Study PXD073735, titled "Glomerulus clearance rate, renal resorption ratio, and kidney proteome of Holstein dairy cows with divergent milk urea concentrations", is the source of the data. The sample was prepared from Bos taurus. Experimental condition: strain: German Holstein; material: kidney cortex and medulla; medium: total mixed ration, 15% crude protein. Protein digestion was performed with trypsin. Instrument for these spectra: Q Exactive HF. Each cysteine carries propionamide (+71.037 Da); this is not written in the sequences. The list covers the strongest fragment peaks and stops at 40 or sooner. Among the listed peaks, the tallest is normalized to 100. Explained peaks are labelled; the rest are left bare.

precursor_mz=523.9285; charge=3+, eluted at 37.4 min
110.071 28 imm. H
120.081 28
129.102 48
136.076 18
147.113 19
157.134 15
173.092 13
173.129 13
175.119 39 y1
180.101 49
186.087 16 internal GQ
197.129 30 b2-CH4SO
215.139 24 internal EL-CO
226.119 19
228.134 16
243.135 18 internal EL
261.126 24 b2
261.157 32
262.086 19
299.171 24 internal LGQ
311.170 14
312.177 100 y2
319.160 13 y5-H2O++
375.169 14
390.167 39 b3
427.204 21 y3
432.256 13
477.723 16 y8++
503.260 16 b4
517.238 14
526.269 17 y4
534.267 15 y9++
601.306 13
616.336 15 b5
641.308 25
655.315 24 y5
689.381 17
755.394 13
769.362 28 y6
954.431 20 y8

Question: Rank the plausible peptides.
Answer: IM[Oxidation]ELLGQNEVDHR
Est. probability: 99%
Next best: none

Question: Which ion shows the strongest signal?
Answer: For m/z 312.177, the assignment is y2: the last 2 residues (HR), charge 1+.

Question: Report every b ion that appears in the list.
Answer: b2, b3, b4 and b5.

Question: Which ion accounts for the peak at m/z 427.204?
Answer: Ion: y3. m/z: 427.204. Corresponds to the last 3 residues (DHR), charge 1+.

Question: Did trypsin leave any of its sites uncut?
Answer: Missed cleavages: none.